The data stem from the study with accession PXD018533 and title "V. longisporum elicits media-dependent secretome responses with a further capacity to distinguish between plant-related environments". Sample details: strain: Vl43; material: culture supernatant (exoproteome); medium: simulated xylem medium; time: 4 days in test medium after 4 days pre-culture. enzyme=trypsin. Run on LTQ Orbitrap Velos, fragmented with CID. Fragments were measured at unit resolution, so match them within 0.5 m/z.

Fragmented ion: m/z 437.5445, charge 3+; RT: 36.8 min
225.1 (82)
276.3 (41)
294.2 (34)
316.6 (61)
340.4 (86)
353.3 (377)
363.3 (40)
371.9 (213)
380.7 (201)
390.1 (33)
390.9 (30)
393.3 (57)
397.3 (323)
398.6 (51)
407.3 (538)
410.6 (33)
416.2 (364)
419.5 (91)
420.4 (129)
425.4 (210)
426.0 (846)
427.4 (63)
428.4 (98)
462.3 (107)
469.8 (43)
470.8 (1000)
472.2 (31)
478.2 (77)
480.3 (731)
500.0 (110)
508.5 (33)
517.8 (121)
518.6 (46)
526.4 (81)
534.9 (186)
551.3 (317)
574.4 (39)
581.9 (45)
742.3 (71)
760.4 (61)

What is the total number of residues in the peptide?
The peptide is 10 residues long.

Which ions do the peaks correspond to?
225.1: b2-H2O+, 294.2: y2+, 316.6: b5++, 340.4: y5++, 371.9: b6-H2O++, 380.7: b6++, 397.3: y6++, 407.3: b7-H2O++, 416.2: b7++, 462.3: y3-H2O+ or y7-NH3++, 470.8: y7++, 480.3: y3+, 534.9: y8++, 551.3: y4+, 760.4: b6+

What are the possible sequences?
EIQFNQAWM[+15.9949]K (confidence 99%)

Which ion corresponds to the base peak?
The ion y7++ gives the peak at m/z 470.8; it corresponds to the last 7 residues (FNQAWMK), charge 2+.

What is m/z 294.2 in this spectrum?
Ion y2+ is the peak at m/z 294.2: the last 2 residues (MK), charge 1+.